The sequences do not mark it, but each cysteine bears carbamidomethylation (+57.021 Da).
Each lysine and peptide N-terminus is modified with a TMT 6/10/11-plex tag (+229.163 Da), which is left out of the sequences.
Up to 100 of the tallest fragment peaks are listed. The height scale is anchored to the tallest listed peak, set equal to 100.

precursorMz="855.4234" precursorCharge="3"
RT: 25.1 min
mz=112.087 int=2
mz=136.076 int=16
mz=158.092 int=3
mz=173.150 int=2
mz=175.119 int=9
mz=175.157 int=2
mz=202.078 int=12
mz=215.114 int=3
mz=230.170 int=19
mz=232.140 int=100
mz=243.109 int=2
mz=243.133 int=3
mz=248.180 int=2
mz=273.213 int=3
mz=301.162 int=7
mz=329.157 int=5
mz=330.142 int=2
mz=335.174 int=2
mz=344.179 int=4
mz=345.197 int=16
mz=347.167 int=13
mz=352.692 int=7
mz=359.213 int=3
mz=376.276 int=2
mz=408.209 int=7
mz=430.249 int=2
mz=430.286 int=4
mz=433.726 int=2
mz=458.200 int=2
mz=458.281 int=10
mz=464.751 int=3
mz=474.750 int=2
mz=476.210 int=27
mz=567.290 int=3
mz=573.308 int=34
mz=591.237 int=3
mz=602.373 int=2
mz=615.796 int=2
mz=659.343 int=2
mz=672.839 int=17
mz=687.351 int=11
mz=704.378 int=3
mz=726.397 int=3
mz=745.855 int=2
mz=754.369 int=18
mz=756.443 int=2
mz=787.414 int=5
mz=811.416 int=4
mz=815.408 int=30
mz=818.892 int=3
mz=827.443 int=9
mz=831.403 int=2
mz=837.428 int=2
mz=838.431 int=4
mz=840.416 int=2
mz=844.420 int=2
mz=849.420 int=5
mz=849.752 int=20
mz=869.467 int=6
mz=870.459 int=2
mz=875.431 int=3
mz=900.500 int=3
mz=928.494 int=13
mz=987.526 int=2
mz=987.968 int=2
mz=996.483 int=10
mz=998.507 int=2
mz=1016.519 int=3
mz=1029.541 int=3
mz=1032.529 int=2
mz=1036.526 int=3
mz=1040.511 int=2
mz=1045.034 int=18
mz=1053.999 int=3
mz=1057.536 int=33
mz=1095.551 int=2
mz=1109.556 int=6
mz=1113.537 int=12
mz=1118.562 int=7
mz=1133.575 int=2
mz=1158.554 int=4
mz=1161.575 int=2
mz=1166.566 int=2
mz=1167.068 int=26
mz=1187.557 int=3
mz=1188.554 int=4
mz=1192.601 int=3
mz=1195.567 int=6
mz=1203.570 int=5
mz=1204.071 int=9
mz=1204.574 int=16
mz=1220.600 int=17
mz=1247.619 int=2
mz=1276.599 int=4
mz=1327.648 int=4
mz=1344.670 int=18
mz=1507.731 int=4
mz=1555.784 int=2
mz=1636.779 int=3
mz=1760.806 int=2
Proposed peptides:
- DIDNQLEYPNANKDQ[Deamidated]N[Deamidated]GR - near certain, 99%
Chemical formula: C102[13C]8H172N28[15N]2O40; Precursor mass error: -2.8 ppm; Cleavages seen: 16 of 17; Precursor neutral mass: 2563.248 Da; Stretches of unproven order: A11-N12
Assigned peaks: imm R-NH3 (112.087), imm Y (136.076), y1-NH3 (158.092), y1 (175.119), y2-NH3 (215.114), whole tag (230.170), y2 (232.140), internal-NQ (243.109), internal-LE (243.133), y3-H2O (329.157), y3-NH3 (330.142), b1 (345.197), y3 (347.167), a2 (430.286), y4-H2O (458.200), b2 (458.281), y6²⁺ (474.750), y4 (476.210), y8²⁺ (567.290), b3 (573.308), y5 (591.237), y9-NH3²⁺ (615.796), y10²⁺ (672.839), b4 (687.351), y11-NH3²⁺ (745.855), y11²⁺ (754.369), a5 (787.414), b5 (815.408), y12²⁺ (818.892), prec-H2O³⁺ (849.420), prec-NH3³⁺ (849.752), internal-PNANKD (869.467), y13²⁺ (875.431), a6 (900.500), b6 (928.494), b13²⁺ (987.526), y15-NH3²⁺ (987.968), y15²⁺ (996.483), a7 (1029.541), b14-NH3²⁺ (1036.526), b7-NH3 (1040.511), b14²⁺ (1045.034), y16²⁺ (1053.999), b7 (1057.536), b15²⁺ (1109.556), y8 (1133.575), b16-NH3²⁺ (1158.554), b16²⁺ (1167.068), a8 (1192.601), b8-NH3 (1203.570), b8 (1220.600), y9 (1247.619), y10-NH3 (1327.648), y10 (1344.670), y11 (1507.731), y12 (1636.779)

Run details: The sample analysed here came from Chryseobacterium sp. P567. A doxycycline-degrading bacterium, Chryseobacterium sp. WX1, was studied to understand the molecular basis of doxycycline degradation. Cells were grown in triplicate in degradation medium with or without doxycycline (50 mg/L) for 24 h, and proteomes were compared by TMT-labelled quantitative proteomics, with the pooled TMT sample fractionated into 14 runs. Protein cleavage by trypsin. Precursors were fragmented using HCD; instrument: Orbitrap Exploris 480.